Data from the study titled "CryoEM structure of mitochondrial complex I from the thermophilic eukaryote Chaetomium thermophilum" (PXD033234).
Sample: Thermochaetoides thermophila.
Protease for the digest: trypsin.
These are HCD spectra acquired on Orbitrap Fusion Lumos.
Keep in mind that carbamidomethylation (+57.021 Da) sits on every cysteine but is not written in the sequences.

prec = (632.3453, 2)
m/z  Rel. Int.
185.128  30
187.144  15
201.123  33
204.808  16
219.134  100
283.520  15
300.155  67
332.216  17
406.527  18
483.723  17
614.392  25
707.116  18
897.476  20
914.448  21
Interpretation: AIDVGVEFTLSI (0.90)
PTMs: none
Elemental formula: C58H94N12O19
Monoisotopic mass: 1262.6758 Da
Matched intensity: 65%
Cleavages seen: 4 of 11
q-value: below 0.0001
Protein match: Succinate--CoA ligase [ADP-forming] subunit beta, mitochondrial (CTHT_0005390, G0RY46)
Location: 879-890
Order not fixed by the main ion series: A1-I2, V4-T9, S11-I12
Peak assignments: 219.134 is y2+, 332.216 is y3+, 185.128 is b2+, 300.155 is b3+, 201.123 is y2-H2O+, 914.448 is b9-H2O+